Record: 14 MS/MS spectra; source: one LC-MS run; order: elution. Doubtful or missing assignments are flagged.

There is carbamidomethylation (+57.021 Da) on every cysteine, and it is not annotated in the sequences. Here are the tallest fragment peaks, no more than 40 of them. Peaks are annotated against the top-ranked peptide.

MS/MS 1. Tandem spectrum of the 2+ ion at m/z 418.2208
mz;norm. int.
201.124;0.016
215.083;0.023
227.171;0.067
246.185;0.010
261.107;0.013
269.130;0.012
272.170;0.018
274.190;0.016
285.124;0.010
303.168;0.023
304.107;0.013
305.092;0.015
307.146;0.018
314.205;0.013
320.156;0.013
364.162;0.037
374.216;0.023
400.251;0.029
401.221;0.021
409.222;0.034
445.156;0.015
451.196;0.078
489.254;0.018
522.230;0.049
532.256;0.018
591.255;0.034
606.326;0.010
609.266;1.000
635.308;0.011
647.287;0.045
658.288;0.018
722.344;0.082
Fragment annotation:
  609.266 y6
  722.344 y7
  451.196 y4
  227.171 b2
  522.230 y5
  364.162 y3
  591.255 y6-H2O
  307.146 y2
  201.124 int IS
  314.205 b3
Best match: IISASGCK [0.99]
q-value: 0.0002

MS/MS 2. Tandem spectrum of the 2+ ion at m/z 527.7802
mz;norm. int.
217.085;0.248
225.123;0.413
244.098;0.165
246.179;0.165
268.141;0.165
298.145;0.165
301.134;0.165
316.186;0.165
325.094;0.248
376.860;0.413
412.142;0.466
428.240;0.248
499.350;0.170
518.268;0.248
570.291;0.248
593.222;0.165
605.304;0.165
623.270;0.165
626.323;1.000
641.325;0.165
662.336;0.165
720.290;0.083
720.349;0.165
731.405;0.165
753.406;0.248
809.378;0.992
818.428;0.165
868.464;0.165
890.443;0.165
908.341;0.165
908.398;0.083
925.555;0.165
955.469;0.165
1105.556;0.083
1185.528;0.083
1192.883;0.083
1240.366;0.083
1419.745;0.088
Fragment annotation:
  626.323 y5
  809.378 b7
  246.179 y2
  298.145 b3-H2O
  868.464 y7
  890.443 b8-H2O
  955.469 y8
Best match: VSELHQDVK [0.95]
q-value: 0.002

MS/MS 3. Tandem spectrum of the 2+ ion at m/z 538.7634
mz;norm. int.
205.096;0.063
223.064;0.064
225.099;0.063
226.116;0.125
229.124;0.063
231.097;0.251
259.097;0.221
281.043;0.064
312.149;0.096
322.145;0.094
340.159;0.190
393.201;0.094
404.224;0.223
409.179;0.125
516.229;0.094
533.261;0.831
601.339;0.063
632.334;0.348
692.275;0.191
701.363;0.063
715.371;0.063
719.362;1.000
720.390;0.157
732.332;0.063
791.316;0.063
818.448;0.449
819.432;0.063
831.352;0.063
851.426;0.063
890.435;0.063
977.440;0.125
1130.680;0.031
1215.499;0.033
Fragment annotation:
  719.362 y6
  533.261 y4
  818.448 y7
  632.334 y5
  231.097 a2
  404.224 y3
  259.097 b2
  701.363 y6-H2O
Best match: EEVSVEQTR [0.99]
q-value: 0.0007

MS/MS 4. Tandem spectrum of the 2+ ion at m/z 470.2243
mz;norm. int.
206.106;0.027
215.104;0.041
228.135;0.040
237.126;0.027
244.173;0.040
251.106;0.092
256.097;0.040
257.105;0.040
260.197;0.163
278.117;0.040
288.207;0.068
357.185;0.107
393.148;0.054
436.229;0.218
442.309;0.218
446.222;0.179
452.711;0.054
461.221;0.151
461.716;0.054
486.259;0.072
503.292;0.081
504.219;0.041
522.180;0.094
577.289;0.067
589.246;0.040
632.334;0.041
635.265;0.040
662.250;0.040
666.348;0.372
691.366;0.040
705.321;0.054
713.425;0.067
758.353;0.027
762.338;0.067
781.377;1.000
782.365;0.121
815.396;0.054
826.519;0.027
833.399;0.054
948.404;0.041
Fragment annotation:
  781.377 y6
  666.348 y5
  260.197 y2
  461.221 precursor-H2O(2+)
  522.180 int DYNE
  503.292 y4
  486.259 y4-NH3
  461.716 precursor-NH3(2+)
  256.097 b3-H2O
  662.250 b6-H2O
Best match: GTDYNELK [0.98]
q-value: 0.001

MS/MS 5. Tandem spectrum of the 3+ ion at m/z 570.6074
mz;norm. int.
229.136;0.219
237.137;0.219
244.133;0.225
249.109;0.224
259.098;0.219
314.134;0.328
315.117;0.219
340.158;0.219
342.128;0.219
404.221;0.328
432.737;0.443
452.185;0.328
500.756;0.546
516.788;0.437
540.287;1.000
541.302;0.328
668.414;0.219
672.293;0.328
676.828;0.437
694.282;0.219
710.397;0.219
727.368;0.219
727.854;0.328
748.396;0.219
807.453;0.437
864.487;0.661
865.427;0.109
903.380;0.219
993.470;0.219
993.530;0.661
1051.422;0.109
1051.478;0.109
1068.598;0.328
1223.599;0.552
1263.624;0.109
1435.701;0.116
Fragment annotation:
  540.287 y4
  993.530 y9
  1223.599 y11
  432.737 y8(2+)
  676.828 y12(2+)
  807.453 y7
  404.221 y7(2+)
  237.137 int VH
  340.158 b4-H2O
  710.397 y6
  903.380 b9
  1435.701 y13-H2O
Best match: AGQTETEEGPAVHVER [0.90]
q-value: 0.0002

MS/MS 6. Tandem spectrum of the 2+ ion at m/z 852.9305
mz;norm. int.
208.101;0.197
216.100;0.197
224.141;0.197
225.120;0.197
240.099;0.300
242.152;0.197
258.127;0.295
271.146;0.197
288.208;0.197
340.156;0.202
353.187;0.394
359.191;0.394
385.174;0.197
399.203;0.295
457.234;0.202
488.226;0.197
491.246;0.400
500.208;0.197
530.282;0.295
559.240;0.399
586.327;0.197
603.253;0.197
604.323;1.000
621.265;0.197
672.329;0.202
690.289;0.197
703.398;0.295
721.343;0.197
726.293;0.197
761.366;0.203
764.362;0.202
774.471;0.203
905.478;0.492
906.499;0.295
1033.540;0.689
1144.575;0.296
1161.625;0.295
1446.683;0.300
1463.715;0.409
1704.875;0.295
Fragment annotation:
  604.323 y5
  1033.540 y9
  905.478 y8
  1463.715 y13
  491.246 y4
  359.191 y3-NH3
  1446.683 y13-NH3
  1144.575 y10-NH3
  703.398 y6
  672.329 b6
  224.141 b2-H2O
  225.120 b2-NH3
  242.152 b2
  586.327 y5-H2O
Best match: IQSSQQQMAVLDQTK [0.90]
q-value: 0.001

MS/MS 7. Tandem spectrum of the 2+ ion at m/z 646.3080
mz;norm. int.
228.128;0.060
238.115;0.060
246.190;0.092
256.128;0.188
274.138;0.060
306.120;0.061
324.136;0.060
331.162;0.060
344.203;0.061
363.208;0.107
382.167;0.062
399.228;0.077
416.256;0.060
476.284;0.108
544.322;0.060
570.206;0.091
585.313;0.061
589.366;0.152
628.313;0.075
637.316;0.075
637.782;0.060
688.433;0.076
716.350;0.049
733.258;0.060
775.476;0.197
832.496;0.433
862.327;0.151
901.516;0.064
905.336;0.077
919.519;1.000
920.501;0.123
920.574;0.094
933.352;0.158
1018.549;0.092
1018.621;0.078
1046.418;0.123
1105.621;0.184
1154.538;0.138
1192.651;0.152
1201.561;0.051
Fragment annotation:
  933.352 b8
  1154.538 y10
  1046.418 b9
  570.206 b5
  306.120 b3-H2O
  324.136 b3
  637.782 precursor-NH3(2+)
  733.258 b6
Best match: HGEMDYEAIVK [0.90]
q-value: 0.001
Looks chimeric with: VSSVSGSVIISTR [z=2] - y4 476.284, y5 589.366, y7 775.476, y8 832.496, y9 919.519, y11 1105.621

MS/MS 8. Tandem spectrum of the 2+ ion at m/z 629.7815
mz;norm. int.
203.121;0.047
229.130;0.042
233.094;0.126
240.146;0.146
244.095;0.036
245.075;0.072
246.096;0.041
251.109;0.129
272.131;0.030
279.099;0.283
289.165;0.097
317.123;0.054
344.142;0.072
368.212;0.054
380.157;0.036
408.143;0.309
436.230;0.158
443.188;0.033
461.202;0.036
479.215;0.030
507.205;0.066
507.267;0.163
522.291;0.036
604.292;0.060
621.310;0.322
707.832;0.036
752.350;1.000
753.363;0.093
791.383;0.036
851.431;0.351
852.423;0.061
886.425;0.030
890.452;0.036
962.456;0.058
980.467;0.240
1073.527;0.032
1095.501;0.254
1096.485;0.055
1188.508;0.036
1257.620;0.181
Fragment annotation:
  752.350 y7
  851.431 y8
  621.310 y6
  408.143 b3
  279.099 b2
  1095.501 y10
  980.467 y9
  507.267 y5
  436.230 y4
  289.165 y3
  507.205 b4
  604.292 y6-NH3
  962.456 y9-H2O
  479.215 a4
  272.131 y3-NH3
Best match: YDEVMNAFGGR [0.99]
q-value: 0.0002

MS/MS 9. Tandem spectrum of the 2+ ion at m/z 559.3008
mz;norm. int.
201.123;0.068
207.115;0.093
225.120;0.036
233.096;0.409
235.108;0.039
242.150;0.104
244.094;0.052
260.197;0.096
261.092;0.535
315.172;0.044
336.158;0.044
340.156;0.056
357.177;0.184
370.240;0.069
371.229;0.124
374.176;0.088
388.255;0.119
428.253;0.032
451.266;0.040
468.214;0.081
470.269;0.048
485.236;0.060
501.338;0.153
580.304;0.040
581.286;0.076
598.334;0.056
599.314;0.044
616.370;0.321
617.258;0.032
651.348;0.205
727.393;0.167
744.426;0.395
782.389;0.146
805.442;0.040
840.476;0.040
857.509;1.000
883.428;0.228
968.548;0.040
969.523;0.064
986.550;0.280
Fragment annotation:
  857.509 y7
  261.092 b2
  233.096 a2
  744.426 y6
  616.370 y5
  986.550 y8
  357.177 int LQD
  727.393 y6-NH3
  501.338 y4
  371.229 y3-NH3
  388.255 y3
  242.150 int LQ
  260.197 y2
  374.176 b3
  969.523 y8-NH3
  485.236 int QDIQ
  244.094 int QD
  840.476 y7-NH3
  968.548 y8-H2O
  617.258 b5
Best match: MELQDIQLK [0.99]
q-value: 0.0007

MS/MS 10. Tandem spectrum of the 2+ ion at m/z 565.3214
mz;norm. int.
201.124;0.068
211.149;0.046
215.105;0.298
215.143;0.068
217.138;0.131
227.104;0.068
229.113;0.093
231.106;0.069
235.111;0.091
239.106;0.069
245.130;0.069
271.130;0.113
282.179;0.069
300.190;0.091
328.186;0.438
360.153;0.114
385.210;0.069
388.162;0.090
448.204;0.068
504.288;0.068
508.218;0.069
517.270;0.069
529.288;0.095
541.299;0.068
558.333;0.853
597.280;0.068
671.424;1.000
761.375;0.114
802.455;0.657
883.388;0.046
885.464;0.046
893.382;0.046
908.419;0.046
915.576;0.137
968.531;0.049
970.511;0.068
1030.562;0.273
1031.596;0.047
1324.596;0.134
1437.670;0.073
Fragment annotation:
  671.424 y6
  558.333 y5
  802.455 y7
  328.186 b3
  215.105 b2
  1030.562 y9
  217.138 int LM-CO
  300.190 a3
  245.130 int LM
  541.299 y5-NH3
Best match: VDLMLGVNLR [0.99]
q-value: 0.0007

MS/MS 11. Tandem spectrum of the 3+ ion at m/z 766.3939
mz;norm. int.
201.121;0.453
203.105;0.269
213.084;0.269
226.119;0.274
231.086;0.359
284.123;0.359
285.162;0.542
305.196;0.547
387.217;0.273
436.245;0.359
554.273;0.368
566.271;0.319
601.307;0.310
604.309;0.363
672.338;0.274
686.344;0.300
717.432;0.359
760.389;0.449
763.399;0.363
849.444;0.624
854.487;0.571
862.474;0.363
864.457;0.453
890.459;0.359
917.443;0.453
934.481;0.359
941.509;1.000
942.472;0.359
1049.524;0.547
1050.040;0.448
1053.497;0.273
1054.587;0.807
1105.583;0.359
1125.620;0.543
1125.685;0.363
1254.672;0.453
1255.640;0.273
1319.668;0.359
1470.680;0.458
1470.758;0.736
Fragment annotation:
  941.509 y9
  1054.587 y10
  1470.758 y14
  849.444 y16(2+)
  854.487 y8
  1049.524 y20(2+)
  1125.620 y11
  1254.672 y12
  201.121 y4-NH3(2+)
  760.389 precursor-H2O(3+)
  284.123 b3-NH3
  934.481 y18(2+)
Best match: AQTEGINISEEALSHLGEIGTK [0.90]
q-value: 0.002

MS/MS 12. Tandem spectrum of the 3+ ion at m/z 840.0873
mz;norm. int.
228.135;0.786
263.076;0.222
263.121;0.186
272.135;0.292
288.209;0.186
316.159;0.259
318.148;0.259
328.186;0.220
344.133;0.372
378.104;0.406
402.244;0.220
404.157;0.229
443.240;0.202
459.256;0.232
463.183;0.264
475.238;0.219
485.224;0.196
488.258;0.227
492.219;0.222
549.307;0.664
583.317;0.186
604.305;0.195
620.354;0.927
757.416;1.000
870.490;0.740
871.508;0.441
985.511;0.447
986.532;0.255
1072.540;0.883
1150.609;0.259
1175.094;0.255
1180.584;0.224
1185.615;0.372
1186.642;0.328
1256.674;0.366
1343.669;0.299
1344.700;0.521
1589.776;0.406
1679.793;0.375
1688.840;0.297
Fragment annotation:
  757.416 y6
  620.354 y5
  1072.540 y9
  228.135 b3
  870.490 y7
  549.307 y4
  985.511 y8
  1185.615 y10
  1256.674 y11
  318.148 int GLM(+15.99)
  488.258 b5
  328.186 int DLV
  402.244 y3
Best match: AVGLM(+15.99)DDLVGGMSALSDLHAFNLR [0.50] / AVGLMDDLVGGM(+15.99)SALSDLHAFNLR [0.40]
These differ only in where the modification sits.

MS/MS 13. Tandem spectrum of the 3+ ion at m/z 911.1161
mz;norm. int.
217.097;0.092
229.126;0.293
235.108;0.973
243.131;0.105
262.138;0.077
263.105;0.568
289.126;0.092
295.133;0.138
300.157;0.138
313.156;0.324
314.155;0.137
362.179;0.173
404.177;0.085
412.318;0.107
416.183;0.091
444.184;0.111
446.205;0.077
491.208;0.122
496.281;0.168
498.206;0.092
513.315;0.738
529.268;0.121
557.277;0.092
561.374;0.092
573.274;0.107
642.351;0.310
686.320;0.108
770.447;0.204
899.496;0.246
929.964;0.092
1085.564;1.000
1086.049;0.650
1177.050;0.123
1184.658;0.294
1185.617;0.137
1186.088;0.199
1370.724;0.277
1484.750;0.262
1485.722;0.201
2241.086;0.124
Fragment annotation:
  1085.564 y8
  235.108 a2
  513.315 y4
  263.105 b2
  642.351 y5
  1184.658 y9
  1370.724 y10
  1484.750 y11
  899.496 y7
  770.447 y6
  496.281 y4-NH3
  2241.086 y18
  1177.050 y19-NH3(2+)
  491.208 b4
  243.131 int LE
Best match: DFVEAPSQMLENWVWEKEPLQR [0.90]
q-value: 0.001

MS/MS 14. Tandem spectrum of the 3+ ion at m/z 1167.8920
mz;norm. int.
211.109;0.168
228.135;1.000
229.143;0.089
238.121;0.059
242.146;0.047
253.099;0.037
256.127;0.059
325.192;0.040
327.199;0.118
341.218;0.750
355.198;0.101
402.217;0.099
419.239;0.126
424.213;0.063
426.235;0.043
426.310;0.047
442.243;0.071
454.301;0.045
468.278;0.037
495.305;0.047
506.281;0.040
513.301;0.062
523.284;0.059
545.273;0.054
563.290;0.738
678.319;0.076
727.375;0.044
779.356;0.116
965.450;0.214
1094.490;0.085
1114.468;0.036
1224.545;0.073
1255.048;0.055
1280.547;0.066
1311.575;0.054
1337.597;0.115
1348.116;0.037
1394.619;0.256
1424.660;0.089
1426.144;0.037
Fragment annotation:
  228.135 b2
  341.218 b3
  563.290 y5
  1394.619 y12
  965.450 y8
  211.109 b2-NH3
  419.239 y3
  779.356 y7
  1337.597 y11
  355.198 int PTGV
  402.217 y3-NH3
  1094.490 y9
  678.319 y6
  1280.547 y10
  256.127 int PTG
  238.121 int PTG-H2O
  545.273 y5-H2O
  426.310 a4
  454.301 b4
  506.281 y4
Best match: VQLIPTGVSVWMGGHDSITEGGWEWTDGSPFR [0.90]
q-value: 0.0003

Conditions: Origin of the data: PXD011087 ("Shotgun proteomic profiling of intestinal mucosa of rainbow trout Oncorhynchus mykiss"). Sample: Oncorhynchus mykiss. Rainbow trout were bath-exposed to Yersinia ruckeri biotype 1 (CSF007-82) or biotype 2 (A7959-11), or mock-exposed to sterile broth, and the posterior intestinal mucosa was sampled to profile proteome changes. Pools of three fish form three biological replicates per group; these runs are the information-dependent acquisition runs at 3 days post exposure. Conditions of this sample: material: posterior intestinal mucosa; treatment: Yersinia ruckeri biotype 2 (A7959-11) bath exposure; time: 3 days post exposure; extract: FASP tryptic digest. Peptides were produced with trypsin as the protease. Instrument used: TripleTOF 5600.